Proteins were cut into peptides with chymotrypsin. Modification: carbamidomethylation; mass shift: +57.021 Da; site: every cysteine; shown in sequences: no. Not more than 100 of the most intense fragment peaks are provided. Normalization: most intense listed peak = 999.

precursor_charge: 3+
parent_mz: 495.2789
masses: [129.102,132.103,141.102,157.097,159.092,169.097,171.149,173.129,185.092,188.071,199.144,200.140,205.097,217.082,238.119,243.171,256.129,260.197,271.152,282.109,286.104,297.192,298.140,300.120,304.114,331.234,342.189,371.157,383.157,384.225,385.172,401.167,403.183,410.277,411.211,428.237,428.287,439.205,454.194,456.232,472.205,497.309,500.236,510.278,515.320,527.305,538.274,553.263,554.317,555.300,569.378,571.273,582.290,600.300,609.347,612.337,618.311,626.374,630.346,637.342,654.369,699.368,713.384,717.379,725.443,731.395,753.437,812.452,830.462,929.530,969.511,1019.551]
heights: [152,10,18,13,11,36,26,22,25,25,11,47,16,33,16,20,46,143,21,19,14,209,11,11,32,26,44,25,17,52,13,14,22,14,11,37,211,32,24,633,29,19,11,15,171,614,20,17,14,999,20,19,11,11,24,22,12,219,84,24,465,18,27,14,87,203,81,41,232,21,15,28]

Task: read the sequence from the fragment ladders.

Precursor neutral mass is 1482.815 Da (m/z 495.2789, charge state 3+).

y series | from C-terminus | start H2O + H+ (19.018):
y1 132.103: +113.085 = L/I
y2 260.197: +128.094 = K
y3 331.234: +71.037 = A
y4 428.287: +97.053 = P
y5 515.320: +87.033 = S
y6 630.346: +115.026 = D
y7 731.395: +101.049 = T
y8 830.462: +99.067 = V
y9 929.530: +99.068 = V
Mass difference, last y ion to MH+: 554.29 = an open gap

Starting from a proton (1.007), the b series reads from the N-terminus:
b2 271.152: +270.145 = tentatively N + R, order unknown
b3 342.189: +71.037 = A
b4 456.232: +114.043 = N
b5 555.300: +99.068 = V
b6 654.369: +99.069 = V
b7 753.437: +99.068 = V
b9 969.511: +216.074 = tentatively D + T, or E + S, order unknown

These singly charged ions give only part of the sequence: (270.145 Da)ANVVVTDSPAKL. Mass does not tell L from I, so L stands for either.

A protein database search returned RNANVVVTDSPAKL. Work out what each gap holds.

270.145: RN, 270.144 by calculation
Peptide mass: 1482.815 Da (calculated).

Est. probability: 0.99
Peak annotations:
| m/z | ion |
|---|---|
| 132.103 | y1 |
| 141.102 | int PA-28 |
| 157.097 | int SP-28 |
| 169.097 | int PA |
| 171.149 | int VV-28 |
| 185.092 | int SP |
| 199.144 | int VV |
| 200.140 | int AK |
| 217.082 | int TD |
| 238.119 | int SPA-18 |
| 243.171 | y2-17 |
| 256.129 | int SPA |
| 260.197 | y2 |
| 271.152 | b2 |
| 282.109 | int DSP-18 |
| 286.104 | int TDS-18 |
| 297.192 | int PAK |
| 300.120 | int DSP |
| 304.114 | int TDS |
| 331.234 | y3 |
| 342.189 | b3 |
| 371.157 | int DSPA |
| 384.225 | int ANVV |
| 401.167 | int TDSP |
| 403.183 | int VTDS |
| 410.277 | y4-18 |
| 428.237 | a4 |
| 428.287 | y4 |
| 439.205 | b4-17 |
| 456.232 | b4 |
| 497.309 | y5-18 |
| 515.320 | y5 |
| 527.305 | a5 |
| 538.274 | b5-17 |
| 555.300 | b5 |
| 612.337 | y6-18 |
| 626.374 | a6 |
| 630.346 | y6 |
| 637.342 | b6-17 |
| 654.369 | b6 |
| 713.384 | y7-18 |
| 725.443 | a7 |
| 731.395 | y7 |
| 753.437 | b7 |
| 812.452 | y8-18 |
| 830.462 | y8 |
| 929.530 | y9 |
| 969.511 | b9 |